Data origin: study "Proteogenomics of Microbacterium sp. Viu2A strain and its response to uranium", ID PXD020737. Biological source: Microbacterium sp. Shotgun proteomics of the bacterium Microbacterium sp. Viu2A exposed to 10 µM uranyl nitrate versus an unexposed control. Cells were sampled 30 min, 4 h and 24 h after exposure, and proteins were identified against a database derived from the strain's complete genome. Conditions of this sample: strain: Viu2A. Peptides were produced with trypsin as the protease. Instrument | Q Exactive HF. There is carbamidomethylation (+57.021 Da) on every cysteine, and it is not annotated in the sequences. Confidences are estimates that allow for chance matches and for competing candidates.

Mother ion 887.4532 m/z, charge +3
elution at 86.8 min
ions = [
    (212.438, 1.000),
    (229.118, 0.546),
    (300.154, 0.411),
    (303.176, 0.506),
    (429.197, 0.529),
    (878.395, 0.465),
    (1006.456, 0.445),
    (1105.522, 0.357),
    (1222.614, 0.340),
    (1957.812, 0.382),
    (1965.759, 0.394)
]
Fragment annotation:
229.118,b2
429.197,b4
303.176,y3
878.395,y9
1006.456,y10
300.154,b3
1105.522,y11
Call: DLAEIYGVRPEIAQVQSSTANDGAR
Certainty: 0.90
Molecular formula: C112H182N34O41
Precursor mass error: +6.6 ppm
Intensity explained: 61%
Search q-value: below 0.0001
Order not shown by the fragments: D1-L2, I5-Q14, S17-D22, G23-R25